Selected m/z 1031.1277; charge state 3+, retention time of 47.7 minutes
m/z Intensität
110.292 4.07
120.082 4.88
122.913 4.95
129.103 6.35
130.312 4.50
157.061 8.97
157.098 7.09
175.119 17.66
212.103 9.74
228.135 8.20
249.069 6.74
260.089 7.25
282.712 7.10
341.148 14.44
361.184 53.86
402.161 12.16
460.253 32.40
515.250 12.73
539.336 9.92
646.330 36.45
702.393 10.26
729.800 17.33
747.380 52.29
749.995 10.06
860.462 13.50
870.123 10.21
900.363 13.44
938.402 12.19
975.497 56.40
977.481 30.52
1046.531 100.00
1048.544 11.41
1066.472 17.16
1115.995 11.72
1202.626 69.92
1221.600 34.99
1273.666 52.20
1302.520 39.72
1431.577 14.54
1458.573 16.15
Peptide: [Acetyl]-PC[Carbamidomethyl]AAPNEGFC[Carbamidomethyl]SAGVQTEAGVADLTWVGER (confidence 90%)
Modified residues: acetylation on the N-terminus, carbamidomethylation on C2 and carbamidomethylation on C10
Theoretical neutral mass: 3090.3811 Da
Precursor error: -6.4 ppm
Bonds covered: 10 of 28
Order not fixed by the main ion series: P1-E17, G19-V20, G27-E28
Fragment annotation:
  1046.531 y9
  1202.626 y11
  975.497 y8
  361.184 y3
  747.380 y6
  1273.666 y12
  646.330 y5
  460.253 y4
  175.119 y1
  341.148 int(PNE)
  860.462 y7
  515.250 y9-NH3 2+
  212.103 int(PN)
  228.135 int(VQ)
  157.098 int(GV)
  129.103 int(GV-CO)
  120.082 immonium F

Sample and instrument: Organism: Homo sapiens. Fragmentation was done with HCD.